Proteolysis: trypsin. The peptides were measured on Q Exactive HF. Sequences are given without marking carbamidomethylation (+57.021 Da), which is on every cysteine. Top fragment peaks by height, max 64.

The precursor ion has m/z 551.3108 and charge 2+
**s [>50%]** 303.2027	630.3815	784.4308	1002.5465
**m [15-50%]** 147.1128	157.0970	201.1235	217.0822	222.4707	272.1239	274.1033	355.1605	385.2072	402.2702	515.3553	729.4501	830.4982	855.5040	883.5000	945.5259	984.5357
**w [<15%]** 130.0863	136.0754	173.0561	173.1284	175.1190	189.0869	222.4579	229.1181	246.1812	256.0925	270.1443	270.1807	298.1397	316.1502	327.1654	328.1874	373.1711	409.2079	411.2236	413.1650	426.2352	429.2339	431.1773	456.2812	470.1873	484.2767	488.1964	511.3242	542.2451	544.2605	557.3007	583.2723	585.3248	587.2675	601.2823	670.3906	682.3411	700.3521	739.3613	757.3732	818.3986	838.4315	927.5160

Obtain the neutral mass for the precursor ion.
1100.607 Da, where the mass equals 2 times (m/z − 1.00728).

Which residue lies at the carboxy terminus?
Lysine, written K.

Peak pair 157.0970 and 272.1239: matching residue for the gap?
Difference 115.0269, in line with aspartate (D) (residue mass 115.0269).

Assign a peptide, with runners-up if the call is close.
VGDTVDIVGVK
Confidence in the match: 0.99

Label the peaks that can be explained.
1002.55 is y10 | 630.38 is y6 | 303.20 is y3 | 729.45 is y7 | 402.27 is y4 | 945.53 is y9 | 830.50 is y8 | 515.36 is y5 | 157.10 is b2 | 147.11 is y1 | 385.21 is int(DIVG) | 272.12 is b3 | 355.16 is b4-H2O | 217.08 is int(DT) | 274.10 is int(GDT) | 201.12 is int(TV) | 984.54 is y10-H2O | 431.18 is int(DTVD) | 373.17 is b4 | 316.15 is int(DTV) | 173.13 is int(TV-CO) | 130.09 is y1-NH3 | 229.12 is int(DI) | 189.09 is int(DT-CO) | 328.19 is int(VDI) | 298.14 is int(DTV-H2O) | 700.35 is b7 | 682.34 is b7-H2O | 256.09 is int(GDT-H2O) | 246.18 is y2 | 429.23 is int(TVDI) | 587.27 is b6 | 838.43 is b9-H2O | 270.18 is int(IVG) | 173.06 is int(GD) | 927.52 is y9-H2O

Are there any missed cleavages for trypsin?
There are none.

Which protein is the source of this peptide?
Elongation factor Tu (KK1_009425, A0A151TT81), residues 322 to 332.